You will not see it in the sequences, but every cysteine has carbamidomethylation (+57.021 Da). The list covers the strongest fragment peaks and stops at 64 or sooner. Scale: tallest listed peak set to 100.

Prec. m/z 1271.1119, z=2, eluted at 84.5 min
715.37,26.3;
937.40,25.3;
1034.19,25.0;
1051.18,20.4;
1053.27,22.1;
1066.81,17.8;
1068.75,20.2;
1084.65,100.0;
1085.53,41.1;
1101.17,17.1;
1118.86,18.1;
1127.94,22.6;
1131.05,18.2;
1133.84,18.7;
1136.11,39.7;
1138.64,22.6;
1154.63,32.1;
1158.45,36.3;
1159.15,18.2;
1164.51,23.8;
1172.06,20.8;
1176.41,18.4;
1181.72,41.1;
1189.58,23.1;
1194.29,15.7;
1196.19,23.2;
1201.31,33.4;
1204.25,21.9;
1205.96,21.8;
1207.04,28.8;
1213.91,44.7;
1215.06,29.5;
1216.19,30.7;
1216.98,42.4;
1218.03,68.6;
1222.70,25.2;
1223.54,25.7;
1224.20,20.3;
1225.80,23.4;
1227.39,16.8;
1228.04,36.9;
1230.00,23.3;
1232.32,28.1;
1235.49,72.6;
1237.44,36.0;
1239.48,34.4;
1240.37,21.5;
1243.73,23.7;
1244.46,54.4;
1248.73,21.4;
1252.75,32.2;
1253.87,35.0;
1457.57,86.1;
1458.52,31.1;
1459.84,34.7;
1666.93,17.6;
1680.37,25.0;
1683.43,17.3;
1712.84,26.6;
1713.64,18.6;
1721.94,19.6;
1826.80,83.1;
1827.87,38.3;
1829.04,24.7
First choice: HDPTFEPLFPSETTLNPSLAQEA [low, 55%] or anything else [low, 45%]
Observed mass: 2540.209 Da
Peak annotations:
mz,ion
1084.65,b(9)
1457.57,y(14)
1826.80,b(16)
1085.53,b(9) M+1
1181.72,b(10)
1827.87,b(16) M+1
1458.52,y(14) M+1
1712.84,b(15)
715.37,y(7)
937.40,b(8)

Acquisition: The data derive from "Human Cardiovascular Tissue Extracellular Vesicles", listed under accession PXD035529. Conditions of this sample: organism: Homo sapiens; material: aortic valve tissue extracellular vesicles. Digest: trypsin. How were the spectra acquired? On Orbitrap Fusion Lumos, using CID. Fragments were measured at unit resolution, so match them within 0.5 m/z.